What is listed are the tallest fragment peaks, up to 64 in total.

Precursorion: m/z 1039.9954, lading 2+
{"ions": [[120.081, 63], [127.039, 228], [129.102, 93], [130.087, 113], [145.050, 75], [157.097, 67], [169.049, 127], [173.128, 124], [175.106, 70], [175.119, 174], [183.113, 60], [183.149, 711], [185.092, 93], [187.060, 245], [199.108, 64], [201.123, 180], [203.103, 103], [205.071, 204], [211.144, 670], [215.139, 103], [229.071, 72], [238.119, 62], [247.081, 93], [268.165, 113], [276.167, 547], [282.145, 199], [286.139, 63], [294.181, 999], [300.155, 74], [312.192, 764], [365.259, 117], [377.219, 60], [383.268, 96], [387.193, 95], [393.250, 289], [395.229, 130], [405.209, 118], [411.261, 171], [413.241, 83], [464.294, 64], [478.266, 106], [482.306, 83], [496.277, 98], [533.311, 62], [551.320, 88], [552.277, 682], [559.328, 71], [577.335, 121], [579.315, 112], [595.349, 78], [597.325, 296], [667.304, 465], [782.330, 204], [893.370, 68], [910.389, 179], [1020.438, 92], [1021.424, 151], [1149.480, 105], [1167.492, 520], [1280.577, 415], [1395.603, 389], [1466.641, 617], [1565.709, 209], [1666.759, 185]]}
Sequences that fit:
* TTPLTVADIEQQDDFETR (confident, 99%)
Calculated monoisotopic mass: 2077.9804 Da
Bonds covered: 15 of 17
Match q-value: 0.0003
Source protein: Oxysterol-binding protein (AA0117_g12175, A0A177DA65)
Protein positions: 279-296
Measured neutral mass: 2077.976 Da
Order not fixed by the main ion series: E10-Q11
Peaks accounted for:
120.08: imm. F
173.13: int. TV-CO
175.11: a2
175.12: y1
183.11: int. TV-H2O
183.15: int. PL-CO
185.09: b2-H2O
199.11: int. TP
201.12: int. TV
203.10: b2
211.14: int. PL
215.14: int. LT
276.17: y2
282.15: b3-H2O
286.14: int. VAD
294.18: int. TPL-H2O
300.16: b3
312.19: int. TPL
395.23: b4-H2O
405.21: y3
411.26: int. PLTV
413.24: b4
496.28: b5-H2O
552.28: y4
595.35: b6-H2O
597.33: int. PLTVAD
667.30: y5
782.33: y6
893.37: y7-NH3
910.39: y7
1020.44: y8-H2O
1021.42: y8-NH3
1149.48: y9-H2O
1167.49: y9
1280.58: y10
1395.60: y11
1466.64: y12
1565.71: y13
1666.76: y14

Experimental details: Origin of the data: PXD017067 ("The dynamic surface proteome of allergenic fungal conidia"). Recorded for this sample: organism: Alternaria alternata; material: resting conidia. Digestion: trypsin. Data acquired on Q Exactive.